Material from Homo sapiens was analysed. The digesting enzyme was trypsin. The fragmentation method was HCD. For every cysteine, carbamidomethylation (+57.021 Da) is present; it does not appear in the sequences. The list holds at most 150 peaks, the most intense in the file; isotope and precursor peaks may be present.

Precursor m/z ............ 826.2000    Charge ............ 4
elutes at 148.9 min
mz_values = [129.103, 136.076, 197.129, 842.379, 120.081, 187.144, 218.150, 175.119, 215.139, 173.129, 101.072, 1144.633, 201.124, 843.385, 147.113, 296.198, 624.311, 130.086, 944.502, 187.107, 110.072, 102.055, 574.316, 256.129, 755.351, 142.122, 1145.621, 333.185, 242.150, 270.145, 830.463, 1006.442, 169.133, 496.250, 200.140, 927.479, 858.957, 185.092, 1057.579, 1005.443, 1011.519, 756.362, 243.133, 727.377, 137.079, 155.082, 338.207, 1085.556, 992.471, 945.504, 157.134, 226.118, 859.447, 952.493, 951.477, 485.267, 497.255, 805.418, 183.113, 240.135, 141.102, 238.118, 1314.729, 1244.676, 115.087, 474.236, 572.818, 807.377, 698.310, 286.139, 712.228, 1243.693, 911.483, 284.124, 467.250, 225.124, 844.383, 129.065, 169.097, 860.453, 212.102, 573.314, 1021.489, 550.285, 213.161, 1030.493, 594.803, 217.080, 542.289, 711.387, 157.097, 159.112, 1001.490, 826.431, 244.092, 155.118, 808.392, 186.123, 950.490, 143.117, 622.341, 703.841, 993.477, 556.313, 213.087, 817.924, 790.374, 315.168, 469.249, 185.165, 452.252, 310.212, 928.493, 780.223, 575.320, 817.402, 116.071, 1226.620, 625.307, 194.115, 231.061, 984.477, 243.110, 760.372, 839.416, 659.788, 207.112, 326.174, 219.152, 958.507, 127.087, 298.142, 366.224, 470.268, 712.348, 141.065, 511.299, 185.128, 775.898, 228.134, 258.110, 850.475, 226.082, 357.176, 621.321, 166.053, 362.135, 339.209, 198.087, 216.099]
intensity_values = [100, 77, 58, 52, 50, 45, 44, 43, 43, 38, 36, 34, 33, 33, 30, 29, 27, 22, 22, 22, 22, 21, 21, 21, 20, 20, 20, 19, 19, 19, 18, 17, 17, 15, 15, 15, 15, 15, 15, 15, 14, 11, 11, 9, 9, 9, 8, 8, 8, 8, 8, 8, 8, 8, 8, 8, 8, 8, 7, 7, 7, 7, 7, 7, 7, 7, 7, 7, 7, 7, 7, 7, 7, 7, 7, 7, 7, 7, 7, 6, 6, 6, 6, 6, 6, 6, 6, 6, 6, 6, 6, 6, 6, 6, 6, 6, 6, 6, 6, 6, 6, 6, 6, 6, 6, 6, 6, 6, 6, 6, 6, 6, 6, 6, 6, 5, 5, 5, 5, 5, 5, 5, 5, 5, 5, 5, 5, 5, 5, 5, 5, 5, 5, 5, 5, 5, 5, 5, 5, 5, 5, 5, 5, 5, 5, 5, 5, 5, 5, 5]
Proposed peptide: LTVSSLQESGLKVNQPASFAVSLNGAKGAIDAK picked at isotope +1
Match confidence: about even
Runners-up: LTVSSLQ[+0.9840]ESGLKVNQPASFAVSLNGAKGAIDAK [less likely]; LTVSSLQESGLKVN[+0.9840]QPASFAVSLNGAKGAIDAK [less likely]
Protein match: Filamin-A (FLNA, P21333)
Measured neutral mass: 3300.771 Da (M+1 peak)
Labelled peaks (top candidate): 101.072 is immonium Q, 102.055 is immonium E, 120.081 is immonium F, 129.103 is y1-H2O, 130.086 is y1-NH3, 147.113 is y1, 187.144 is a2, 197.129 is b2-H2O, 200.140 is y2-H2O, 201.124 is y2-NH3, 215.139 is b2, 218.150 is y2, 219.152 is y2 isotope, 238.118 is PAS-H2O internal, 242.150 is GAI internal, 256.129 is PAS internal, 296.198 is b3-H2O, 315.168 is y3-H2O, 357.176 is GAID internal, 470.268 is KVNQ internal, 556.313 is y6-H2O, 572.818 is y12^2+, 573.314 is y12^2+ isotope, 574.316 is y6, 575.320 is y6 isotope, 622.341 is b12^2+, 711.387 is b7-H2O, 830.463 is y9, 858.957 is y18^2+, 911.483 is b18-H2O^2+, 927.479 is b9-H2O, 944.502 is y10, 945.504 is y10 isotope, 952.493 is b29^3+, 984.477 is b10-H2O, 1057.579 is y11, 1144.633 is y12, 1243.693 is b12, 1314.729 is y14